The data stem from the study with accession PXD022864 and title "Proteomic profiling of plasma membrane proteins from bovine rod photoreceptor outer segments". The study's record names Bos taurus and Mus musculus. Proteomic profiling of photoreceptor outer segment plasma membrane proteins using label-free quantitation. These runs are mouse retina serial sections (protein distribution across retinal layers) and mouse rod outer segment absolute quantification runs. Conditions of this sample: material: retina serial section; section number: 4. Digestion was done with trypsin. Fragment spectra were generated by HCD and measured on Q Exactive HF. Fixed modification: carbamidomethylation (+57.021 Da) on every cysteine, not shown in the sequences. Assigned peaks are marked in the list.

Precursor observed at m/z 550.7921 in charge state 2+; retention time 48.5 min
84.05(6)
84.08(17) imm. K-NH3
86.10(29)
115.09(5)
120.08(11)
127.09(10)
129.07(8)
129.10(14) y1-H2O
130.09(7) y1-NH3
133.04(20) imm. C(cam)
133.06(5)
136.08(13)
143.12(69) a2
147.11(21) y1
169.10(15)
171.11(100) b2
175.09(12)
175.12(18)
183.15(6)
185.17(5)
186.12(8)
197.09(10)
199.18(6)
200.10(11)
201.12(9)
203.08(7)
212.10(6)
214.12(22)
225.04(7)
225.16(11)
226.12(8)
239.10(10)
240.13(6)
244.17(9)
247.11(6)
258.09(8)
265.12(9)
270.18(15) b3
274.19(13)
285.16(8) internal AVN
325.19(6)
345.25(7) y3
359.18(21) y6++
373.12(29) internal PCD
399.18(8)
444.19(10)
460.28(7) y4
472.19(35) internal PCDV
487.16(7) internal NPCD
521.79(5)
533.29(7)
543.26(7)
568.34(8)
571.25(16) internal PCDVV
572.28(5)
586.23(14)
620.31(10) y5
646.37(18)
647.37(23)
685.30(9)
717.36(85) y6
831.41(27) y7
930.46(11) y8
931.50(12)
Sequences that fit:
* VAVNPCDVVK	confident
Elemental formula: C47H81N13O15S; Mass error: +0.1 ppm; Bonds covered: 7 of 9; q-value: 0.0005; Residues whose order the peaks leave open: V1-A2